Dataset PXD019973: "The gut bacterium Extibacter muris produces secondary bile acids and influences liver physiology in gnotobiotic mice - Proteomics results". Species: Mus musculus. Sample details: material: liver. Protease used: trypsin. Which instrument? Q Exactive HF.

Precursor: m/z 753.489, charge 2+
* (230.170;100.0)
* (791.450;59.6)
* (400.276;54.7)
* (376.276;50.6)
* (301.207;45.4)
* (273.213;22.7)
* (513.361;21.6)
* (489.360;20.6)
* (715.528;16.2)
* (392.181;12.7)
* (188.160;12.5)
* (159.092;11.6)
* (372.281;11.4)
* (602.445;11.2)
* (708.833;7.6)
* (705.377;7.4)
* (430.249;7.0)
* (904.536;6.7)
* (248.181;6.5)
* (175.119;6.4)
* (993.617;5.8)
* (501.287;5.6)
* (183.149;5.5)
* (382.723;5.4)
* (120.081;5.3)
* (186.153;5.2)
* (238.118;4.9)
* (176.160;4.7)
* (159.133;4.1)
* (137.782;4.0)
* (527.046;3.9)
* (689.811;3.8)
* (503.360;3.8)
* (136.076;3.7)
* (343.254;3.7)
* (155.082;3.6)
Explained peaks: intact tag (230.170) | b5 (791.450) | b2 (400.276) | y1 (376.276) | b1 (301.207) | a1 (273.213) | b3 (513.361) | y2 (489.360) | y4 (715.528) | internal LYD (392.181) | a2 (372.281) | y3 (602.445) | b6 (904.536) | y6 (993.617) | imm. Y (136.076)
What it could be:
* (tmt)-AVLYDIILK(tmt) [almost certain, 99%]
Mods: a TMT 6/10/11-plex tag on the N-terminus and a TMT 6/10/11-plex tag on K9 | Monoisotopic mass: 1504.9634 Da | Explained intensity: 78% | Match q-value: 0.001 | Source protein: Proteasome activator complex subunit 1 (Psme1, P97371) | Position in protein: 224-232 | Organism: Mus musculus | Neutral mass: 1504.963 Da